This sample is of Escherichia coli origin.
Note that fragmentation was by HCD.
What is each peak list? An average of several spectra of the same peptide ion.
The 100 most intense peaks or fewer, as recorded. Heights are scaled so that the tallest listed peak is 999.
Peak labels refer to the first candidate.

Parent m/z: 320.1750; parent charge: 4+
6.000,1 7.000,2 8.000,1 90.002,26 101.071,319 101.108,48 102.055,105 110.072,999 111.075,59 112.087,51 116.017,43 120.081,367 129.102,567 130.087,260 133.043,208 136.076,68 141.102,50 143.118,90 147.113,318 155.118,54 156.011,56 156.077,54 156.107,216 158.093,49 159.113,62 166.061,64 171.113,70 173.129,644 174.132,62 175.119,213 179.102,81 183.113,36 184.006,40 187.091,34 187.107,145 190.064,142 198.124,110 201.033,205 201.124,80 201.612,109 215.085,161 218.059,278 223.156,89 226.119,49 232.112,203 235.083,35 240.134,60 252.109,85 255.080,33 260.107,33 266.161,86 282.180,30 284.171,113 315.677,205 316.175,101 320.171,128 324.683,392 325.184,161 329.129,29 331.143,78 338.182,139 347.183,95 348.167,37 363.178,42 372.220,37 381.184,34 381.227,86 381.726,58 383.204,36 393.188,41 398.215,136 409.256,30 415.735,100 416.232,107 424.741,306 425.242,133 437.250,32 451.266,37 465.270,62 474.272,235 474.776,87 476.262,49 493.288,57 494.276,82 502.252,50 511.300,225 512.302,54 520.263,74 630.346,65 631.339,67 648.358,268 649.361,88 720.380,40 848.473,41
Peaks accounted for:
147.113  y1
284.171  y2
398.215  y3
511.300  y4
648.358  y5
324.683  y5 2+
381.227  y6 2+
848.473  y7
424.741  y7 2+
474.272  y8 2+
171.113  b2
331.143  b3
129.102  y1-H2O
130.087  y1-NH3
266.161  y2-H2O
381.184  y3-NH3
493.288  y4-H2O
494.276  y4-NH3
415.735  y7-H2O 2+
416.232  y7-NH3 2+
465.270  y8-H2O 2+
143.118  a2
320.171  parent 4+
159.113  int(VS-CO)
173.129  int(SI-CO)
183.113  int(SI-H2O)
187.107  int(VS)
190.064  int(GC(+57.02)-CO)
201.124  int(SI)
218.059  int(GC(+57.02))
232.112  int(C(+57.02)V-CO)
252.109  int(NH)
260.107  int(C(+57.02)V)
338.182  int(SIH)
437.250  int(VSIH)
451.266  int(SIHL)
502.252  int(HLNH)
101.108  imm(K)
110.072  imm(H)
133.043  imm(C(cam))
111.075  imm(H) isotope
174.132  int(SI-CO) isotope
325.184  y5 2+ isotope
381.726  y6 2+ isotope
425.242  y7 2+ isotope
474.776  y8 2+ isotope
512.302  y4 isotope
649.361  y5 isotope
Match: LGC(+57.02)VSIHLNHK
Probability correct: 99%
Formula: C55H92N18O15S
Calculated mass: 1276.6710 Da
Source protein: Glycerophosphodiester phosphodiesterase, cytoplasmic (ugpQ, P10908)
Position in protein: 183-193
Protein's organism: Escherichia coli
Order taken from the database: L1-G2